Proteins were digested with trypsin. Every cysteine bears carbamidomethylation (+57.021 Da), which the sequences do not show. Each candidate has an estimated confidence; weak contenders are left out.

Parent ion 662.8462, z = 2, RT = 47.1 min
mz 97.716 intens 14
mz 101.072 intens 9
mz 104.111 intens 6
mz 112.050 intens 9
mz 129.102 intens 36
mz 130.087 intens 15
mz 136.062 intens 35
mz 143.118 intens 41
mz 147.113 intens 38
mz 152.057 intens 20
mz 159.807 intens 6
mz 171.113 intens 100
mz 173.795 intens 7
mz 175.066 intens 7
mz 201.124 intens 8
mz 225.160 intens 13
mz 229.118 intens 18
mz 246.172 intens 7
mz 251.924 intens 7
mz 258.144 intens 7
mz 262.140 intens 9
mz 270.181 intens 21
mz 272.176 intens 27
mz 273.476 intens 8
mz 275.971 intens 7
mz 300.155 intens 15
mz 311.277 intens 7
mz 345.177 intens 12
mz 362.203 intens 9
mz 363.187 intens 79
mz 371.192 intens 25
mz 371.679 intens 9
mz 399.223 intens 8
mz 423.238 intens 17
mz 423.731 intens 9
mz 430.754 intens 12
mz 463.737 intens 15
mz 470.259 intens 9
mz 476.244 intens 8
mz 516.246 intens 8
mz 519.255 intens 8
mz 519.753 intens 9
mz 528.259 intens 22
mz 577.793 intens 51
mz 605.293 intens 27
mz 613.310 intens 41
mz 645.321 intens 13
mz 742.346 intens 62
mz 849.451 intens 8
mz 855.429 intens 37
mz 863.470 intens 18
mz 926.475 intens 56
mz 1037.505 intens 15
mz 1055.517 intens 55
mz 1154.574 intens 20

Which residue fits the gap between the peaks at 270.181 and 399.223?
Difference 129.042, in line with glutamate (E) (residue mass 129.043).

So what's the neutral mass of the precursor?
Take the m/z, subtract 1.00728, multiply what remains by 2, and you get 1323.678 Da.

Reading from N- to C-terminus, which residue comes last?
It is lysine (K).

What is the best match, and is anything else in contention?
VAVEALHENSQK - 0.99

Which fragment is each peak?
* 101.072 = imm. Q
* 129.102 = y(1)-H2O
* 130.087 = y(1)-NH3
* 143.118 = a(2)
* 147.113 = y(1)
* 171.113 = b(2)
* 201.124 = VE-CO internal
* 229.118 = VE internal
* 258.144 = y(2)-NH3
* 270.181 = b(3)
* 300.155 = AVE internal
* 345.177 = y(3)-NH3
* 362.203 = y(3)
* 371.192 = AVEA internal
* 371.679 = y(6)++
* 399.223 = b(4)
* 463.737 = y(8)++
* 470.259 = b(5)
* 476.244 = y(4)
* 519.255 = y(9)-H2O++
* 519.753 = y(9)-NH3++
* 528.259 = y(9)++
* 577.793 = y(10)++
* 605.293 = y(5)
* 613.310 = y(11)++
* 742.346 = y(6)
* 849.451 = b(8)
* 855.429 = y(7)
* 926.475 = y(8)
* 1037.505 = y(9)-H2O
* 1055.517 = y(9)
* 1154.574 = y(10)

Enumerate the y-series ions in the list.
y1, y3, y4, y5, y6, y7, y8, y9, y10 and y11.

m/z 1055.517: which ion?
The ion y(9) gives the peak at m/z 1055.517; it corresponds to the last 9 residues (EALHENSQK), charge 1+.